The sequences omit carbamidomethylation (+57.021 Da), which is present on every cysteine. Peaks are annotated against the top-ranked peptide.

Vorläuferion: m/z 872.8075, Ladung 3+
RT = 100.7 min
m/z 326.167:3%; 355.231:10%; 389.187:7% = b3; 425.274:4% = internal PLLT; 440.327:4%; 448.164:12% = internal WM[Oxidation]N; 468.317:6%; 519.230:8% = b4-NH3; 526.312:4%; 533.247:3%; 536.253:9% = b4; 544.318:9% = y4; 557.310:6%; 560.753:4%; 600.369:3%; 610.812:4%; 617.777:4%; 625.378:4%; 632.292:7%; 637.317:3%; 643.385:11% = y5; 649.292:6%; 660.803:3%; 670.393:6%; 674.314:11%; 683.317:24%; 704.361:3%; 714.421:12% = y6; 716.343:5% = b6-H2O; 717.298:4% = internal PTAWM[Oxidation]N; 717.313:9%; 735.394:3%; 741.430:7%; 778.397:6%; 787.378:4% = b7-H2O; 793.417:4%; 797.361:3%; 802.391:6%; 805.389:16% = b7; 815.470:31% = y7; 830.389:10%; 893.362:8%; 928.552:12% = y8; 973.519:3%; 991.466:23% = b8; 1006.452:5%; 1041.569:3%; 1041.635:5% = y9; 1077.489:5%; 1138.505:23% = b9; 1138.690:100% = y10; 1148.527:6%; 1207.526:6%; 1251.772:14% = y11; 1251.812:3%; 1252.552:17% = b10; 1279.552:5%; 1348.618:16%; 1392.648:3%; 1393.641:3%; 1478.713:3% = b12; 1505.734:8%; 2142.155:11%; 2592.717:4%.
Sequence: QM[Oxidation]IFPTAWM[Oxidation]NLLPLLTAVQIQR
Probability: 0.99
Precursor error: +1.5 ppm | Explained intensity: 57% | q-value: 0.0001 | Measured neutral mass: 2615.401 Da | Order taken from the database: Q1-I3, P5-A7, Q19-R22

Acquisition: Proteolytic enzyme: trypsin. Instrument | timsTOF Pro.